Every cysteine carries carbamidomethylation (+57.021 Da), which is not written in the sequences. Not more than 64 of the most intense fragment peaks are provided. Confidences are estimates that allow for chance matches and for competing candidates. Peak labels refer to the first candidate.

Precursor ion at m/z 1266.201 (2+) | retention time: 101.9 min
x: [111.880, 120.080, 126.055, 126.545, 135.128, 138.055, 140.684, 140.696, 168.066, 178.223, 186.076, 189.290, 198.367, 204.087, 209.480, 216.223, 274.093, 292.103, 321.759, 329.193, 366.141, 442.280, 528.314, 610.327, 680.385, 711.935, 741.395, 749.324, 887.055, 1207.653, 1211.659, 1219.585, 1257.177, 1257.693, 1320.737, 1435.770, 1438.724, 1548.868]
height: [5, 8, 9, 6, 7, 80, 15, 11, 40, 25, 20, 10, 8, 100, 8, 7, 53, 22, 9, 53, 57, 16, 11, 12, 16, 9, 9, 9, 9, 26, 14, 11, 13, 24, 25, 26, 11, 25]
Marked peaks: 329.193 y(3) +PGR, 442.280 y(4) +L, 680.385 y(6) +TH, 1207.653 y(11), 1320.737 y(12) +L, 1435.770 y(13) +D, 1548.868 y(14) +L, 1211.659 b(12), 610.327 b(7)-H2O, 1257.177 precursor-H2O^2+, 1257.693 precursor-NH3^2+
Hits:
1) SLGGLAELLELDLTANQLTHLPGR - 90%
PTMs: none | Elemental formula: C111H187N31O36 | Share of listed intensity explained: 30% | Bond coverage: 7 of 23 | Order not shown by the fragments: S1-E10, T14-L18, T19-H20, P22-R24

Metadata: Proteins were proteolysed with trypsin. Note that the data were acquired on Orbitrap Fusion Lumos with HCD fragmentation.